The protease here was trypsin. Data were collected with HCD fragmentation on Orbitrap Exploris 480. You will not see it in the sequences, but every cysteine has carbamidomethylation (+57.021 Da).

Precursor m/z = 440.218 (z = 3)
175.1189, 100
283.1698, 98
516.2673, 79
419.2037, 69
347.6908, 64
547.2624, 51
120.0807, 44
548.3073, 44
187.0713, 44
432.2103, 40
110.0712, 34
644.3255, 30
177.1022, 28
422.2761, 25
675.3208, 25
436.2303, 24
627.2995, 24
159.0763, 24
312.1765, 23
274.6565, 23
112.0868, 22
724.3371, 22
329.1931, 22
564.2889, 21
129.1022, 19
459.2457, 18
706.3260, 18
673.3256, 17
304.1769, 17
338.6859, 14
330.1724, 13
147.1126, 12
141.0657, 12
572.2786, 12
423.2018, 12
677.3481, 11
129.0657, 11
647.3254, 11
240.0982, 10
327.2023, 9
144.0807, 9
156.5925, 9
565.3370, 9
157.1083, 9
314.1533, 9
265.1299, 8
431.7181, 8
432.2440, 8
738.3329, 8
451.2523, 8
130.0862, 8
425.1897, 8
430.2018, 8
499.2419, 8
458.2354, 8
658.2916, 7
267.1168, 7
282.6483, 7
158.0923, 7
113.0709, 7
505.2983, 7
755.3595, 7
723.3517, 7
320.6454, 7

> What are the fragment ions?
ion	m/z
y1+ +R	175.12
y2+ +H	312.18
y2++	156.59
y3+ +F	459.25
y4+ +G	516.27
y5+ +Q	644.33
b2+ +RF	304.18
b3+ +D	419.20
b4+ +Q	547.26
b5+ +Q	675.32
y1-H2O+	157.11
y1-NH3+	158.09
y4-NH3+	499.24
y5-NH3+	627.30
y5-NH3++	314.15
y6-NH3+	755.36
b2-NH3++	144.08
b4-H2O++	265.13
b5-NH3+	658.29
a5+	647.33
Imm-H	110.07
Imm-R-NH3	112.09
Imm-F	120.08

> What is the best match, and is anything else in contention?
RFDQQQGFHR (prob. 0.99)
Apparently also in the isolation window: GFTNEPGR (2+, m/z 439.21): y3+ 329.19, y4+ 458.24, y5+ 572.28, y6+ 673.33